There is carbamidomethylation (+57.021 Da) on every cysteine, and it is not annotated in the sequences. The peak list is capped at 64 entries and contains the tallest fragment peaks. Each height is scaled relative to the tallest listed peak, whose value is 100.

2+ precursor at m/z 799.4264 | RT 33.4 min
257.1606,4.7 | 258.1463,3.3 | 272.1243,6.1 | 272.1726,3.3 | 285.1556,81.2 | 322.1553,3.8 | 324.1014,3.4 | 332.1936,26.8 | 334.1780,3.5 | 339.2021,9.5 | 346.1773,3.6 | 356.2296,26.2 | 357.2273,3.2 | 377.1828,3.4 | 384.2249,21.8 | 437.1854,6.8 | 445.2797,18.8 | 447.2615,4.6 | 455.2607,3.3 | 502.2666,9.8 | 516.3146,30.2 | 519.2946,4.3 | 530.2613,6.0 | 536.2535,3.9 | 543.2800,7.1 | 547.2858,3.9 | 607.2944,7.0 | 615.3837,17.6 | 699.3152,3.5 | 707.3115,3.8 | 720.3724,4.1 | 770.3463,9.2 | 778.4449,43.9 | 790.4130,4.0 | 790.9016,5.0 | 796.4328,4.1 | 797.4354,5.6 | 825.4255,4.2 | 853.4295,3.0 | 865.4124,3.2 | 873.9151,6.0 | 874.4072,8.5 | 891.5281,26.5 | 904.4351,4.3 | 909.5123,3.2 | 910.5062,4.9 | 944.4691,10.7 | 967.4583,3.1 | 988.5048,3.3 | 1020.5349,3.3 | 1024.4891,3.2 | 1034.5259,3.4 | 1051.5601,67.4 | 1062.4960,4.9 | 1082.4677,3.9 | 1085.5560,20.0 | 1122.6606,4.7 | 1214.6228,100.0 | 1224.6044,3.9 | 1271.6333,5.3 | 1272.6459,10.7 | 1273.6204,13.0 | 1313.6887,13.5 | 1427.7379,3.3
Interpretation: GLNVYCIYVAIGQK
Probability: 99%
PTMs: only the fixed ones
Chemical formula: C73H116N18O20S
Precursor mass error: +3.0 ppm
Explained intensity: 72%
Backbone bonds with an ion: 10 of 13
Protein match: ATP synthase subunit alpha (atpA, Q07405)
Residues: 188-201
Protein's organism: Myxococcus xanthus
Measured neutral mass: 1596.838 Da
What each peak is:
257.1606,4.7 <a3> | 258.1463,3.3 <y2-17> | 272.1243,6.1 <unknown> | 272.1726,3.3 <unknown> | 285.1556,81.2 <b3> | 322.1553,3.8 <unknown> | 324.1014,3.4 <int(YC)> | 332.1936,26.8 <y3> | 334.1780,3.5 <int(YVA)> | 339.2021,9.5 <unknown> | 346.1773,3.6 <unknown> | 356.2296,26.2 <a4> | 357.2273,3.2 <unknown> | 377.1828,3.4 <int(NVY)> | 384.2249,21.8 <b4> | 437.1854,6.8 <int(YCI)> | 445.2797,18.8 <y4> | 447.2615,4.6 <int(IYVA)> | 455.2607,3.3 <unknown> | 502.2666,9.8 <unknown> | 516.3146,30.2 <y5> | 519.2946,4.3 <a5> | 530.2613,6.0 <b5-17> | 536.2535,3.9 <int(VYCI)> | 543.2800,7.1 <unknown> | 547.2858,3.9 <b5> | 607.2944,7.0 <unknown> | 615.3837,17.6 <y6> | 699.3152,3.5 <unknown> | 707.3115,3.8 <b6> | 720.3724,4.1 <unknown> | 770.3463,9.2 <unknown> | 778.4449,43.9 <y7> | 790.4130,4.0 <p-18^2> | 790.9016,5.0 <p-17^2> | 796.4328,4.1 <unknown> | 797.4354,5.6 <unknown> | 825.4255,4.2 <unknown> | 853.4295,3.0 <unknown> | 865.4124,3.2 <unknown> | 873.9151,6.0 <unknown> | 874.4072,8.5 <unknown> | 891.5281,26.5 <y8> | 904.4351,4.3 <unknown> | 909.5123,3.2 <unknown> | 910.5062,4.9 <unknown> | 944.4691,10.7 <unknown> | 967.4583,3.1 <unknown> | 988.5048,3.3 <unknown> | 1020.5349,3.3 <unknown> | 1024.4891,3.2 <unknown> | 1034.5259,3.4 <y9-17> | 1051.5601,67.4 <y9> | 1062.4960,4.9 <unknown> | 1082.4677,3.9 <unknown> | 1085.5560,20.0 <unknown> | 1122.6606,4.7 <unknown> | 1214.6228,100.0 <y10> | 1224.6044,3.9 <unknown> | 1271.6333,5.3 <unknown> | 1272.6459,10.7 <unknown> | 1273.6204,13.0 <unknown> | 1313.6887,13.5 <y11> | 1427.7379,3.3 <y12>

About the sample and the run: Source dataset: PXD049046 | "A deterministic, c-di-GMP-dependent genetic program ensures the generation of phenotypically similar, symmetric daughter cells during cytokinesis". This one is from Myxococcus xanthus. Sample details: material: cells; treatment: biotin 100 µM and cephalexin 35 µg/ml; time: 4 h; medium: 1% CTT liquid medium; extract: streptavidin enrichment of biotinylated proteins, on-bead tryptic digest. The proteins underwent trypsin digestion. Instrument: Orbitrap Exploris 480, HCD.